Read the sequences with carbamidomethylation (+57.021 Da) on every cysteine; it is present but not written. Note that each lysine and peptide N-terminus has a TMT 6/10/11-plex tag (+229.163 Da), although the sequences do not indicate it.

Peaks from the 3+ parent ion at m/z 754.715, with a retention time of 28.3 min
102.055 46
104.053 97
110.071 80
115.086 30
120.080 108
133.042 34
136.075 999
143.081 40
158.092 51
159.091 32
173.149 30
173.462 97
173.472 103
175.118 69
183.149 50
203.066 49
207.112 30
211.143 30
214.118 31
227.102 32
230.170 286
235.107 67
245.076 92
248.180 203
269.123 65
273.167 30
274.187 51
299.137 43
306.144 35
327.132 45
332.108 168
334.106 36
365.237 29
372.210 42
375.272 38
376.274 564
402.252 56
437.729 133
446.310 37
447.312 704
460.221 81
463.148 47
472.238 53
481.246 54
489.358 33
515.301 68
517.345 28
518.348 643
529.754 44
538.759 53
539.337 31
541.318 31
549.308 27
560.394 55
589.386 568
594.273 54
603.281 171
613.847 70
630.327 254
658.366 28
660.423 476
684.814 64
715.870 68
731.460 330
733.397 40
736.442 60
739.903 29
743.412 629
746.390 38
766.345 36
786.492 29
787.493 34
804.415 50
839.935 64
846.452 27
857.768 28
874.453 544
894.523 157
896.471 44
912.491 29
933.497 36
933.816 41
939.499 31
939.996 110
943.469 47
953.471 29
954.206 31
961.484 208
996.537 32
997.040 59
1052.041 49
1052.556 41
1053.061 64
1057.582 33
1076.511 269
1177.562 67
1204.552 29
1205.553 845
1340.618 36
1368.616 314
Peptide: GEVDLMSDEYYAAAAAK
Estimated probability: 99%
Next best: none in contention
Calculated monoisotopic mass: 2261.1291 Da
Bonds covered: 14 of 16
Source protein: MIF4G domain-containing protein (CTHT_0071550, G0SFP0)
Species: Chaetomium thermophilum
Order not shown by the fragments: G1-V3
Marked peaks: 136.075 immonium Y, 1205.553 b_9, 447.312 y_2, 518.348 y_3, 743.412 b_5, 589.386 y_4, 376.274 y_1, 874.453 b_6, 660.423 y_5, 731.460 y_6, 1368.616 b_10, 230.170 cleaved tag, 1076.511 b_8, 630.327 b_4, 961.484 b_7, 332.108 internal SDE, 894.523 y_7, 104.053 immonium M, 245.076 internal DE, 515.301 b_3, 235.107 internal YA, 1177.562 a_9, 203.066 internal SD, 943.469 b_7-H2O, 463.148 internal MSDE, 102.055 immonium E, 327.132 internal YY, 299.137 internal YY-CO, 143.081 internal AA, 334.106 internal MSD, 1340.618 a_10, 306.144 internal YAA, 1057.582 y_8, 214.118 internal AAA, 207.112 internal YA-CO, 115.086 internal AA-CO, 846.452 a_6

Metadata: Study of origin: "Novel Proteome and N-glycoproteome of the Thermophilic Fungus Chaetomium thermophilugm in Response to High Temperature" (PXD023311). The sample was obtained from Thermochaetoides thermophila. The sample: strain: CGMCC 3.17990; material: mycelium; medium: CCM medium; time: 3 days growth; temperature: 30, 50 and 55 °C mixed in one TMT set; fraction: 8. The peptides result from digestion with trypsin. Acquired on Q Exactive Plus with HCD.